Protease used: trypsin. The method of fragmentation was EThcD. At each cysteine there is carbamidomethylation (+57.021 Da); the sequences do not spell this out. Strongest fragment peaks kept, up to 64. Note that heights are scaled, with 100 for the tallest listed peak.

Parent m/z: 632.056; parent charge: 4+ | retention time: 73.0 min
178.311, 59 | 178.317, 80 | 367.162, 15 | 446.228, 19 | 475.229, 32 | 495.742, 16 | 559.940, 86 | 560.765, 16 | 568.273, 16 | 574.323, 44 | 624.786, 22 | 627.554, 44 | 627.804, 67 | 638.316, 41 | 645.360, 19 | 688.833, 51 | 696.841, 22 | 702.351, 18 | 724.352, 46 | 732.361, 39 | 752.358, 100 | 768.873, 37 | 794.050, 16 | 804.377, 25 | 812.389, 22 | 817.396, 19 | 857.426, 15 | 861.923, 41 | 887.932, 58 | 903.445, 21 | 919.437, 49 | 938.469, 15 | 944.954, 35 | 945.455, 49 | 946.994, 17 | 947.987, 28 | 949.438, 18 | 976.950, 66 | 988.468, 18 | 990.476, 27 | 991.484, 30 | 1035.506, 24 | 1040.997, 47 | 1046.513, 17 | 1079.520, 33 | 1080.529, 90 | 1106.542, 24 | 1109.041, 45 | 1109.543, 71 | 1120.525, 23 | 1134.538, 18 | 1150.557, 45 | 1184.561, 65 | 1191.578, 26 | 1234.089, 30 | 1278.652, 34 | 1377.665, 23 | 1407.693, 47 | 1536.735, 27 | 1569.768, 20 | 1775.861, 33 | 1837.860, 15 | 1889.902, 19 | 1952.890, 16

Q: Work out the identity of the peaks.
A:
m/z 568.27: y9++
m/z 696.84: y11++
m/z 732.36: y12++
m/z 702.35: y18+++
m/z 446.23: z3
m/z 574.32: z4
m/z 804.38: z6
m/z 903.45: z7
m/z 990.48: z8
m/z 495.74: z8++
m/z 624.79: z10++
m/z 688.83: z11++
m/z 724.35: z12++
m/z 887.93: z15++
m/z 944.95: z16++
m/z 988.47: z17++
m/z 1080.53: z19++
m/z 1109.04: z20++
m/z 794.05: z21+++
m/z 367.16: c3
m/z 638.32: c6
m/z 752.36: c7
m/z 1079.52: c10
m/z 1150.56: c11
m/z 1278.65: c12
m/z 1407.69: c13
m/z 1536.74: c14
m/z 768.87: c14++
m/z 812.39: c15++
m/z 861.92: c16++
m/z 1837.86: c17
m/z 919.44: c17++
m/z 1952.89: c18
m/z 976.95: c18++
m/z 1041.00: c19++
m/z 1184.56: c21++
m/z 991.48: z8+H
m/z 1120.53: z9+H
m/z 1377.67: z11+H
m/z 1775.86: z15+H
m/z 1889.90: z16+H
m/z 627.55: p-H2O++++
m/z 627.80: p-NH3++++
m/z 945.46: z16++ isotope
m/z 1109.54: z20++ isotope

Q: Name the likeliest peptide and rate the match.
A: EYGALSNMPVAKEESVDDKWTR
How sure: 0.99

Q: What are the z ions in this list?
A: z3, z4, z6, z7, z8, z10, z11, z12, z15, z16, z17, z19, z20 and z21.

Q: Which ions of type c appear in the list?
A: c3, c6, c7, c10, c11, c12, c13, c14, c15, c16, c17, c18, c19 and c21.

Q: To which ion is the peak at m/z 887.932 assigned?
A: At m/z 887.932 the ion is z15++, which denotes the last 15 residues (MPVAKEESVDDKWTR), charge 2+.